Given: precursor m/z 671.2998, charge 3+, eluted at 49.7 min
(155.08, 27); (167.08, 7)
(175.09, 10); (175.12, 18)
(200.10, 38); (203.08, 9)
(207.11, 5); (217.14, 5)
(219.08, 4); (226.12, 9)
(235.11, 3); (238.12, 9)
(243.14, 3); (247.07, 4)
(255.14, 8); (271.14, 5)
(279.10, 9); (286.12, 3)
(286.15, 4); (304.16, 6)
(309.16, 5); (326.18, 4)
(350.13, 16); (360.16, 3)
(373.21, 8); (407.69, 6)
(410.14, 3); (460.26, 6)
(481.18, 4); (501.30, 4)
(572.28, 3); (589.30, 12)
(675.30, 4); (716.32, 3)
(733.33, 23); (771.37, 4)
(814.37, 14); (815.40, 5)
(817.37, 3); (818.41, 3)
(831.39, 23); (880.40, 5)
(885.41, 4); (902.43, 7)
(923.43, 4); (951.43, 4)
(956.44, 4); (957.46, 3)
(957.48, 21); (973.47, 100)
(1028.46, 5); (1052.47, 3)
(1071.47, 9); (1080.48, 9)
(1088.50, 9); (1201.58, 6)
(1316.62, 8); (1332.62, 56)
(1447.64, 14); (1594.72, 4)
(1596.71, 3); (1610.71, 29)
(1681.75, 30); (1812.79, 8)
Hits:
- GAAMAYDMIDAAP[Oxidation]EERER | 99%
Mods: oxidation on P13; Chemical formula: C82H130N24O31S2; Precursor mass error: +0.0 ppm; Share of listed intensity explained: 69%; Bond coverage: 14 of 17; Protein: Elongation factor Tu (tuf, A0A0B6AH72); Residues: 43-60
Identified fragments: 175.09 = int AM-CO, 175.12 = y1, 200.10 = b3, 203.08 = int AM, 207.11 = int AY-CO, 219.08 = int DM-CO, 235.11 = int AY, 247.07 = int DM, 279.10 = int YD, 286.15 = y2-H2O, 304.16 = y2, 350.13 = int AYD, 360.16 = int DMI, 407.69 = y6-NH3^2+, 410.14 = int YDM, 460.26 = y3, 481.18 = int MAYD, 572.28 = y4-NH3, 589.30 = y4, 814.37 = y6-NH3, 831.39 = y6, 885.41 = y7-NH3, 902.43 = y7, 956.44 = y8-NH3, 973.47 = y8, 1071.47 = y9-NH3, 1088.50 = y9, 1201.58 = y10, 1332.62 = y11, 1447.64 = y12, 1610.71 = y13, 1681.75 = y14, 1812.79 = y15

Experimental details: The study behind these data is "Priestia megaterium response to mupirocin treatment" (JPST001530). The sample was sourced from Priestia megaterium NBRC 15308 = ATCC 14581. The sample: strain: NBRC 15308 (ATCC 14581). Proteins were cut into peptides with trypsin. Spectrometer: Q Exactive.